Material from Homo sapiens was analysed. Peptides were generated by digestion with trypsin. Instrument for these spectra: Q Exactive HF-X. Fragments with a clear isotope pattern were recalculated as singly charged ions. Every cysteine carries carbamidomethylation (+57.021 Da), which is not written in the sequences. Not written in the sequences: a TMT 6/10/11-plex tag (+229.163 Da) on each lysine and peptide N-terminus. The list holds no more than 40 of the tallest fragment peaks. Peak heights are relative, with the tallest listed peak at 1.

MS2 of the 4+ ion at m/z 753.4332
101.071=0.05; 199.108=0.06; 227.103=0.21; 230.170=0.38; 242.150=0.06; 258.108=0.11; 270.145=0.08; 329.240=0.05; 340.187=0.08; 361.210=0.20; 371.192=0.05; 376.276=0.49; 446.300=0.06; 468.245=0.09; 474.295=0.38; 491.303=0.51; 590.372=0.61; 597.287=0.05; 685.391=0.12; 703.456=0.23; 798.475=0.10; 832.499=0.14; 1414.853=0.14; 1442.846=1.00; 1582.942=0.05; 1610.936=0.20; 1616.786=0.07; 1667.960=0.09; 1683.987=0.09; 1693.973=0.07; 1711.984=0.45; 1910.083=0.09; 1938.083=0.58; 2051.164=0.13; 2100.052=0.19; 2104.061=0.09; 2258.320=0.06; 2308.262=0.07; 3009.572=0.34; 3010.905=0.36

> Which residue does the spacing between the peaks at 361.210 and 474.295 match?
It works out to 113.085, which fits leucine or isoleucine (L/I) (residue mass 113.084).

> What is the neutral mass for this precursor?
Take the m/z, subtract 1.00728, multiply what remains by 4, and you get 3009.704 Da.

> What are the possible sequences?
MIPGGLSEAKPATPEIQEIVDK [confident]

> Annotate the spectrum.
b(10)+	1442.846
y(3)+	590.372
b(15)+	1938.083
y(2)+	491.303
y(1)+	376.276
b(13)+	1711.984
b(2)+	474.295
cleaved tag	230.170
y(4)+	703.456
int(PE)	227.103
b(12)+	1610.936
b(1)+	361.210
y(5)+	832.499
a(10)+	1414.853
b(16)+	2051.164
b(5)+	685.391
int(QE)	258.108
b(6)+	798.475
a(15)+	1910.083
int(PEIQ)	468.245
a(13)+	1683.987
int(PEI)	340.187
int(PAT)	270.145
b(18)+	2308.262
b(13)-H2O+	1693.973
a(2)+	446.300
int(TP)	199.108
int(IQ)	242.150
imm. Q	101.071
int(EIQ)	371.192
a(12)+	1582.942
int(PEIQE)	597.287

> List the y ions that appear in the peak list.
y1, y2, y3, y4 and y5.

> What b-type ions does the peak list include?
b1, b2, b5, b6, b10, b12, b13, b15, b16 and b18.